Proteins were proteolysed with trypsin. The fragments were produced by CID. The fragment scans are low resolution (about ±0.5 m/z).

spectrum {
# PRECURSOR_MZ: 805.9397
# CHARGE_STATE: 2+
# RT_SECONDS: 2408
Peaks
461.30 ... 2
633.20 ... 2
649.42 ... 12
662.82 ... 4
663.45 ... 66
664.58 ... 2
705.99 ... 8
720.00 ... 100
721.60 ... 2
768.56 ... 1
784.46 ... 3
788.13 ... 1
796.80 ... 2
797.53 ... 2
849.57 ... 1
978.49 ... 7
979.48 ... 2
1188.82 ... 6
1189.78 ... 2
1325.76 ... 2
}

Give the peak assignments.
- 721.60: b(4)
- 849.57: b(5) +Q
- 978.49: b(6) +E
- 1188.82: b(8) +PL
- 1325.76: b(9) +H
- 663.45: b(9)++
- 720.00: b(10)++ +L
- 979.48: b(6) isotope
- 1189.78: b(8) isotope

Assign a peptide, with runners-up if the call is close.
[+229.1629]-LSQYQEPLHLPG (99%)

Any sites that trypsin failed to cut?
Count: 0.

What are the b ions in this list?
b4, b5, b6, b8, b9 and b10.